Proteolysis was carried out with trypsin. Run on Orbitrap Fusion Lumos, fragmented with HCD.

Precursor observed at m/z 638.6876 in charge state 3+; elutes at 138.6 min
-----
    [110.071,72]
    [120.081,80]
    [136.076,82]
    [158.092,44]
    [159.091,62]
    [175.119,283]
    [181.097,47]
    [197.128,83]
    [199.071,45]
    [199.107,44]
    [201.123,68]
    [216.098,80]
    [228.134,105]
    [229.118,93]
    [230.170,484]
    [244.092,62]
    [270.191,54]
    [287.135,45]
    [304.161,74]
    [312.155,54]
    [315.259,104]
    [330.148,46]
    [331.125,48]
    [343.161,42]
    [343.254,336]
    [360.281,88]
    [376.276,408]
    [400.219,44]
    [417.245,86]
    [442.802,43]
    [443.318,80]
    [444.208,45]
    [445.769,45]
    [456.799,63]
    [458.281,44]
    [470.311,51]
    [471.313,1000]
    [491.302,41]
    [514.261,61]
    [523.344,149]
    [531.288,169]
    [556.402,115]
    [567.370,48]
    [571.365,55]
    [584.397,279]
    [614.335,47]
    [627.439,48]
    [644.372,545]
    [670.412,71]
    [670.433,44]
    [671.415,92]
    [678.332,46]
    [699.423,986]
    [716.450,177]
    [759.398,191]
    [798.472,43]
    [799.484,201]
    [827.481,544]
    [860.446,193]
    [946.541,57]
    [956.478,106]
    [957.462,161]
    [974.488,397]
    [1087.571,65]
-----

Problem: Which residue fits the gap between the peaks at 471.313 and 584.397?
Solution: A residue mass of 113.084, that of leucine or isoleucine (L/I), matches the observed gap of 113.084.

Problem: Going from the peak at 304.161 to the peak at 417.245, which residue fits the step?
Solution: The observed gap, 113.084, agrees with the residue mass of leucine or isoleucine (L/I), 113.084.

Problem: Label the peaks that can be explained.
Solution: y1+ +R 175.119 | y2+ +E 304.161 | y3+ +L 417.245 | y4+ +N 531.288 | y5+ +L 644.372 | y6+ +D 759.398 | y7+ +T 860.446 | y8+ +N 974.488 | y9+ +I 1087.571 | b1+ +(tmt)-L 343.254 | b2+ +Q 471.313 | b3+ +I 584.397 | b4+ +D 699.423 | b5+ +Q 827.481 | y1-NH3+ 158.092 | y2-NH3+ 287.135 | y3-NH3+ 400.219 | y4-NH3+ 514.261 | y8-H2O+ 956.478 | y8-NH3+ 957.462 | b3-NH3+ 567.370 | a1+ 315.259 | a2+ 443.318 | a3+ 556.402 | a5+ 799.484 | internal ID-CO 201.123 | internal NT 216.098 | internal IN 228.134 | internal ID 229.118 | internal DQ 244.092 | internal NTD 331.125 | internal DLN 343.161 | internal INTD 444.208 | cleaved tag 230.170

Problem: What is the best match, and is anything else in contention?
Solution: (tmt)-LQIDQINTDLNLER
Estimated confidence: 99%
Runners-up: none

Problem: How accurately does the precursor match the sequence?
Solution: Using the theoretical m/z of 638.6880, one obtains an error of -0.6 ppm.

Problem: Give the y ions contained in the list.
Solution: y1, y2, y3, y4, y5, y6, y7, y8 and y9.

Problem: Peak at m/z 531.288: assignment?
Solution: For m/z 531.288, the assignment is y4+: the last 4 residues (NLER), charge 1+.

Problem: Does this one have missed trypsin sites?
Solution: None present.